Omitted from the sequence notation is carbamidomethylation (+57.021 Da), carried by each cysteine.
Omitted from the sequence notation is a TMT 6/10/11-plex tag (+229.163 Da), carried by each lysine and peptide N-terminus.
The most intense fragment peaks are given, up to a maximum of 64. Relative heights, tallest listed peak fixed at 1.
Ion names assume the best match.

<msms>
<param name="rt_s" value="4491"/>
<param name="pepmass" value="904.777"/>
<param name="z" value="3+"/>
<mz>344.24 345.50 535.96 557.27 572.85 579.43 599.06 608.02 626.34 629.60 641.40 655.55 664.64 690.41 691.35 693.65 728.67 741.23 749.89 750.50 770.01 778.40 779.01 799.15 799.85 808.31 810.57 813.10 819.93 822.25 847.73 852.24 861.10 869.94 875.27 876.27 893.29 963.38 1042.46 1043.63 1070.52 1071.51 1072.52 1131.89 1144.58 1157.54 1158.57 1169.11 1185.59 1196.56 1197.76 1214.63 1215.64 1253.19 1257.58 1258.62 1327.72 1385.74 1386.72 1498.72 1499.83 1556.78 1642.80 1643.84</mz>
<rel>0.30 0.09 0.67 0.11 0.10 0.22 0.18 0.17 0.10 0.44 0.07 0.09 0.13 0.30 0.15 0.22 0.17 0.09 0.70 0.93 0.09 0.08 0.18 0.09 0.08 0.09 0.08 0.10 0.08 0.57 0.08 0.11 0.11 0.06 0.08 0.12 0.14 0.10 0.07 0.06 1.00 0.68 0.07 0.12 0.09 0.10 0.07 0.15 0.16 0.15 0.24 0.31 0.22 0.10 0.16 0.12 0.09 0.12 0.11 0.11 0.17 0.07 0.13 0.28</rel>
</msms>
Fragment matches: 344.24 -> b1; 535.96 -> y8++; 572.85 -> b8++; 579.43 -> y9++; 608.02 -> y10++; 626.34 -> b4; 629.60 -> b9++; 655.55 -> y11-H2O++; 664.64 -> y11++; 690.41 -> y4; 691.35 -> y4 isotope; 693.65 -> b10++; 728.67 -> y12++; 749.89 -> b11++; 778.40 -> b12++; 813.10 -> b13-H2O++; 822.25 -> b13++; 1070.52 -> y8; 1071.51 -> y8 isotope; 1144.58 -> b8; 1157.54 -> y9; 1158.57 -> y9 isotope; 1169.11 -> b20++; 1196.56 -> y10-H2O; 1214.63 -> y10; 1215.64 -> y10 isotope; 1257.58 -> b9; 1258.62 -> b9 isotope; 1327.72 -> y11; 1385.74 -> b10; 1386.72 -> b10 isotope; 1498.72 -> b11; 1642.80 -> b13
Top hit: NPGQTCEQLQLGSPN(-17.03)GEPCGK
Confidence in the match: 75%
Observed mass: 2711.309 Da

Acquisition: This sample is of Homo sapiens origin. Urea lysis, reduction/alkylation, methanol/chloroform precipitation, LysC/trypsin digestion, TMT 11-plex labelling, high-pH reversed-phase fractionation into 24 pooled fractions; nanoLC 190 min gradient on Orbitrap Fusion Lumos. Experimental condition: run type: fraction series; strain: Jurkat; material: cells; health: T-cell acute lymphoblastic leukemia cell line; time: 4 hours; tmt channels: vehicle (DMSO) x3, ALV1 1 µM, ALV2 1 µM; fraction: 9. The peptides come from proteins digested with trypsin. Acquired on Orbitrap Fusion Lumos with CID. Fragments were measured at unit resolution, so match them within 0.5 m/z.